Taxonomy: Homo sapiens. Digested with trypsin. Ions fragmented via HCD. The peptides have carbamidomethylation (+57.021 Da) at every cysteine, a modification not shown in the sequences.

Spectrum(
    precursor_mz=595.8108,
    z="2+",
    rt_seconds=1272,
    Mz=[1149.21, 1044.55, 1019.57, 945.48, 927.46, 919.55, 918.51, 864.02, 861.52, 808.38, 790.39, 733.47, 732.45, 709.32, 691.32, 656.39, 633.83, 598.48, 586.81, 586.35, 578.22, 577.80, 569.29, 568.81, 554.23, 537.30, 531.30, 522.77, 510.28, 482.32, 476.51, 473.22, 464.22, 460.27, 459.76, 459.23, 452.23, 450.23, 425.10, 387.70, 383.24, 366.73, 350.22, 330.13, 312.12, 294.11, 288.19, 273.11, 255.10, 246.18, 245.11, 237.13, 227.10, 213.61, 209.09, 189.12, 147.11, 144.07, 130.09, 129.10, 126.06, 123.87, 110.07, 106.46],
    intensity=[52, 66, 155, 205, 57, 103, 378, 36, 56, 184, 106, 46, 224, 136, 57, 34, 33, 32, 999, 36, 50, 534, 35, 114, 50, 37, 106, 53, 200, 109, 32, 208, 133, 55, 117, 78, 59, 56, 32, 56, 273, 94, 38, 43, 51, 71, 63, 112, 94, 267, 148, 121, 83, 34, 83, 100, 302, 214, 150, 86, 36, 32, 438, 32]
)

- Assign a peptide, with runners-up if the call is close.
  1) [Acetyl]-ETGEHLVHVK (very high, 99%)

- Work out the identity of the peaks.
  586.81 (precursor-18^2), 110.07 (H immonium), 918.51 (y(8)), 147.11 (y(1)), 383.24 (y(3)), 246.18 (y(2)), 732.45 (y(6)), 144.07 (a(1)), 473.22 (b(8)^2), 510.28 (y(9)^2), 808.38 (b(7)), 1019.57 (y(9)), 130.09 (y(1)-17), 245.11 (a(2)), 709.32 (b(6)), 464.22 (b(8)-18^2), 237.13 (internal VH), 459.76 (y(8)^2), 273.11 (b(2)), 482.32 (y(4)), 255.10 (b(2)-18), 366.73 (y(6)^2), 129.10 (y(1)-18), 522.77 (b(9)^2), 312.12 (b(3)-18), 578.22 (b(5)-18), 330.13 (b(3)), 350.22 (internal HLV)

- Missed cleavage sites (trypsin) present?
  No site was missed.